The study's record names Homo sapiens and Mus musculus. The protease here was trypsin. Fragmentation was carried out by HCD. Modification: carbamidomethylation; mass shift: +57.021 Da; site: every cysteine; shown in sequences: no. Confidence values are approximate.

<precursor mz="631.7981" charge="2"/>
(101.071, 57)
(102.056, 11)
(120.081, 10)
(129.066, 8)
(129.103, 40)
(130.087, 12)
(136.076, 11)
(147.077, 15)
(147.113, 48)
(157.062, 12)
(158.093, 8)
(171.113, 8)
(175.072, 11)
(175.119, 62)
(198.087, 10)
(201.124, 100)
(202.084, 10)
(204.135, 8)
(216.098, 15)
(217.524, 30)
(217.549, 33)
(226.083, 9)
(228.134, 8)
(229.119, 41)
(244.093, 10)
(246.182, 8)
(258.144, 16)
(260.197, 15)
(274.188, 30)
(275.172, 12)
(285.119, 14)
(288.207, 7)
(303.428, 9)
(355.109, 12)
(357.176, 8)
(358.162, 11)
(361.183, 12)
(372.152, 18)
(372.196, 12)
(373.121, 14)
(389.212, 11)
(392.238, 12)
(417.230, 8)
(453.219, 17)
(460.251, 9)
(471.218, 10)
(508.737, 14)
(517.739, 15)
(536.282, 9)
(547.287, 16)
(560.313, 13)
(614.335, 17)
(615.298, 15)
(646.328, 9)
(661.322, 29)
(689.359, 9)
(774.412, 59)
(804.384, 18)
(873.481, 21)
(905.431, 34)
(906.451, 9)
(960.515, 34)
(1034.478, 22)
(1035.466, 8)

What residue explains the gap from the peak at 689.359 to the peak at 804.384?
The gap comes to 115.025. The residue that fits is aspartate (D), residue mass 115.027.

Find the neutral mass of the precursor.
1261.582 Da [(m/z − 1.00728) × 2].

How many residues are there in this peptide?
Number of residues: 11.

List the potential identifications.
DLETDEAKADR
Confidence in the match: 99%

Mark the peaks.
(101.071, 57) ?
(102.056, 11) imm(E)
(120.081, 10) ?
(129.066, 8) ?
(129.103, 40) ?
(130.087, 12) ?
(136.076, 11) ?
(147.077, 15) ?
(147.113, 48) ?
(157.062, 12) ?
(158.093, 8) y1-NH3
(171.113, 8) ?
(175.072, 11) ?
(175.119, 62) y1
(198.087, 10) ?
(201.124, 100) a2
(202.084, 10) ?
(204.135, 8) ?
(216.098, 15) ?
(217.524, 30) ?
(217.549, 33) ?
(226.083, 9) ?
(228.134, 8) ?
(229.119, 41) b2
(244.093, 10) ?
(246.182, 8) ?
(258.144, 16) ?
(260.197, 15) ?
(274.188, 30) ?
(275.172, 12) ?
(285.119, 14) ?
(288.207, 7) ?
(303.428, 9) ?
(355.109, 12) ?
(357.176, 8) ?
(358.162, 11) b3
(361.183, 12) y3
(372.152, 18) ?
(372.196, 12) ?
(373.121, 14) ?
(389.212, 11) ?
(392.238, 12) ?
(417.230, 8) ?
(453.219, 17) y8²⁺
(460.251, 9) ?
(471.218, 10) ?
(508.737, 14) y9-H2O²⁺
(517.739, 15) y9²⁺
(536.282, 9) ?
(547.287, 16) ?
(560.313, 13) y5
(614.335, 17) ?
(615.298, 15) ?
(646.328, 9) ?
(661.322, 29) ?
(689.359, 9) y6
(774.412, 59) ?
(804.384, 18) y7
(873.481, 21) ?
(905.431, 34) y8
(906.451, 9) ?
(960.515, 34) ?
(1034.478, 22) y9
(1035.466, 8) ?

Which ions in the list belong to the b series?
b2 and b3.